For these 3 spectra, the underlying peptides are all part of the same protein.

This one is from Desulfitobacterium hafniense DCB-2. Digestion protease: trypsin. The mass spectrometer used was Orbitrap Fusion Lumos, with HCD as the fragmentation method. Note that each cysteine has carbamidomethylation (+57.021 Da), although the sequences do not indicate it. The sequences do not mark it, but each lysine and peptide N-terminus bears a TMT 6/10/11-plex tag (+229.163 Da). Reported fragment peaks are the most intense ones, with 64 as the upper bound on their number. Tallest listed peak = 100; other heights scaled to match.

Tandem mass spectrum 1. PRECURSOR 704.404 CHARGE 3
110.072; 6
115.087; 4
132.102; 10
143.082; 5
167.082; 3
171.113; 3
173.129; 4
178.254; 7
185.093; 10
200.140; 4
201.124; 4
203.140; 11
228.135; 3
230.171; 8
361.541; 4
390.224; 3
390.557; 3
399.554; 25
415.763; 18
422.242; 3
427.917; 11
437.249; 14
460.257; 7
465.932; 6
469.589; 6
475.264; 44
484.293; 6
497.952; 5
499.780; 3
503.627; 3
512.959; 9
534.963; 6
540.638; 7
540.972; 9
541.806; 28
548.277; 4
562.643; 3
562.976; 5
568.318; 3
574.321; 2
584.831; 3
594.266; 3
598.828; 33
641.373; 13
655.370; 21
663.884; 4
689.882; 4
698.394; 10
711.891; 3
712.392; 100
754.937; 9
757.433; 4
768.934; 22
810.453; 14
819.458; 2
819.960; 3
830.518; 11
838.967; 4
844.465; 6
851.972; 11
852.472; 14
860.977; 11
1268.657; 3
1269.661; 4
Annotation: 132.10 = y1 +L; 203.14 = y2 +A; 830.52 = b3 +QKD; 415.76 = b3^2; 484.29 = b4^2 +H; 541.81 = b5^2 +D; 598.83 = b6^2 +N; 655.37 = b7^2 +L; 712.39 = b8^2 +N; 768.93 = b9^2 +I; 819.46 = b10^2 +T; 810.45 = b10-H2O^2; 860.98 = b11-H2O^2; 698.39 = p-H2O^3; 115.09 = internal-AA-CO; 143.08 = internal-AA; 171.11 = internal-VA; 173.13 = internal-TV-CO; 200.14 = internal-NL-CO; 201.12 = internal-TV; 228.14 = internal-NL; 110.07 = imm. H; 230.17 = tag ion; 819.96 = b10^2 isotope
Top candidate: QKDHDNLNITTVAAL (prob. 99%)

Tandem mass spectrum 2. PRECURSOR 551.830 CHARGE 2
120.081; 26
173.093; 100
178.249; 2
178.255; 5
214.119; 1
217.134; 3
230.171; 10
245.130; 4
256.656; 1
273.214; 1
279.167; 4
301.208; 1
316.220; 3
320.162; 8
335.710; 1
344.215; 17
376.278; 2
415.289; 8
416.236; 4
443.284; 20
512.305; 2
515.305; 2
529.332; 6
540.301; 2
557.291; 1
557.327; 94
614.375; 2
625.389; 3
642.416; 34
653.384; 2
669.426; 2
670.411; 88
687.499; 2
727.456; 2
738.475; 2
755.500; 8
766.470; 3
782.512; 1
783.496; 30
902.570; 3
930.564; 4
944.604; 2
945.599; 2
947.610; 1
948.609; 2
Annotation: 173.09 = y2 +PG; 320.16 = y3 +F; 344.22 = b1 +N; 443.28 = b2 +V; 557.33 = b3 +N; 670.41 = b4 +L; 783.50 = b5 +I; 930.56 = b6 +F; 540.30 = b3-NH3; 653.38 = b4-NH3; 766.47 = b5-NH3; 316.22 = a1; 415.29 = a2; 529.33 = a3; 642.42 = a4; 755.50 = a5; 902.57 = a6; 214.12 = internal-VN; 217.13 = internal-FP-CO; 245.13 = internal-FP; 120.08 = imm. F; 230.17 = tag ion
Top candidate: NVNLIFPG (prob. 99%)

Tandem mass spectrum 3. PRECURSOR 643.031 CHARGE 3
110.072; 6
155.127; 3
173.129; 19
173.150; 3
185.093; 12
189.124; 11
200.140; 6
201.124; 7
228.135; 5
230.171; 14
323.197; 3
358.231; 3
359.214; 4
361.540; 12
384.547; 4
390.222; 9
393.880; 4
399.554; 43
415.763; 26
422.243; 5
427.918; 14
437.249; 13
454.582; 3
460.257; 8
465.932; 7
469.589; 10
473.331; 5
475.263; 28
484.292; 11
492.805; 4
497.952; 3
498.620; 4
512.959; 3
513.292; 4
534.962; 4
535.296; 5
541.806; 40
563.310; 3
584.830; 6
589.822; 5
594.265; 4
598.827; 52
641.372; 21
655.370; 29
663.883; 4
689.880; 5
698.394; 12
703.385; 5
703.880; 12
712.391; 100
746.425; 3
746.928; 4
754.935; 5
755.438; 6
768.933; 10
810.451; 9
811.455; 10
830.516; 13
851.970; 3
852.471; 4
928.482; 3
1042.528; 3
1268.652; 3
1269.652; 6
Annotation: 189.12 = y2 +VA; 358.23 = b1 +Q; 830.52 = b3 +KD; 415.76 = b3^2; 484.29 = b4^2 +H; 541.81 = b5^2 +D; 598.83 = b6^2 +N; 655.37 = b7^2 +L; 712.39 = b8^2 +N; 768.93 = b9^2 +I; 589.82 = b6-H2O^2; 703.39 = b8-H2O^2; 703.88 = b8-NH3^2; 810.45 = b10-H2O^2; 173.13 = internal-TV-CO; 200.14 = internal-NL-CO; 201.12 = internal-TV; 228.14 = internal-NL; 110.07 = imm. H; 230.17 = tag ion
Top candidate: QKDHDNLNITTVA (prob. 99%)

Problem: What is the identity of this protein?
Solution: Peptidoglycan-binding LysM (Dhaf_2242, B8FSR2).

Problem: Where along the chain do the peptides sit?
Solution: NVNLIFPG (101-108), QKDHDNLNITTVA (158-170), QKDHDNLNITTVAAL (158-172).

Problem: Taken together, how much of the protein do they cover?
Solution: The coverage comes to 23 of 334 residues, or 7%.